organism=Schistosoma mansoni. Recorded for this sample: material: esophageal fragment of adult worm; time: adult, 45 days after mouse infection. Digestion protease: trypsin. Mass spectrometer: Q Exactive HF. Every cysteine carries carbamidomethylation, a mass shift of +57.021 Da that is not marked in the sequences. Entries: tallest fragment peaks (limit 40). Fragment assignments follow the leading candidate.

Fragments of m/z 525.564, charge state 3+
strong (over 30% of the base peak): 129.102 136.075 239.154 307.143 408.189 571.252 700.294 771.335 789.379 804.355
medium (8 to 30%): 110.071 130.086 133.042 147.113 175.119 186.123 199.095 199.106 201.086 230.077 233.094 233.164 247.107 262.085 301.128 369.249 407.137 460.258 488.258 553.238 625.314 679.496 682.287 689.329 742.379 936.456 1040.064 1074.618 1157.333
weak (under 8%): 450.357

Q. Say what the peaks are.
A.
571.252,y4
129.102,y1-H2O
307.143,y2
804.355,b7
136.075,immonium Y
408.189,y3
700.294,y5
771.335,y6
133.042,immonium C(cam)
147.113,y1
689.329,b6
553.238,y4-H2O
682.287,y5-H2O
460.258,b4
233.094,int TM
130.086,y1-NH3
230.077,int ND
201.086,int AE
262.085,int TC

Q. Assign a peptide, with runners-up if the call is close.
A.
1. KVTMNDDAEYTCK: very strong